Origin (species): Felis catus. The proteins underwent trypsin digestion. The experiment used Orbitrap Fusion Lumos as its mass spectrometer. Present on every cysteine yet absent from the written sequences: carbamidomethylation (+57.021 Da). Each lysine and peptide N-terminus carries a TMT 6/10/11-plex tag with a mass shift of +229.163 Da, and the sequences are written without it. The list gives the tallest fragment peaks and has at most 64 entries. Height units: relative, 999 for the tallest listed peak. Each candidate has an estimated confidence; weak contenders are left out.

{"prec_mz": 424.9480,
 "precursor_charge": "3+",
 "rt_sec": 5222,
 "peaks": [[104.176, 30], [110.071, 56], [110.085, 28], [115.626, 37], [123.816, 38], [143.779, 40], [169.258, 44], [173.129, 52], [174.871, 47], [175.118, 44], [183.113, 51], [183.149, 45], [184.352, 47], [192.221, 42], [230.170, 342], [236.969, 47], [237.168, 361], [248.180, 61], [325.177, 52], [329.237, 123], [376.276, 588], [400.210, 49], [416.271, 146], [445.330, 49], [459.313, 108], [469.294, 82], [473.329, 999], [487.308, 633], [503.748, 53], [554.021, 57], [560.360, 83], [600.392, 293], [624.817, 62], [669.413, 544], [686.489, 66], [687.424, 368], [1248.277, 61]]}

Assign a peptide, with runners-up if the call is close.
VSAISLPK, 99%

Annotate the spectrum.
mz,ion
473.329,y2
487.308,b3
376.276,y1
669.413,b5-H2O
687.424,b5
237.168,y2++
230.170,cleaved tag
600.392,b4
416.271,b2
329.237,b1
459.313,a3
469.294,b3-H2O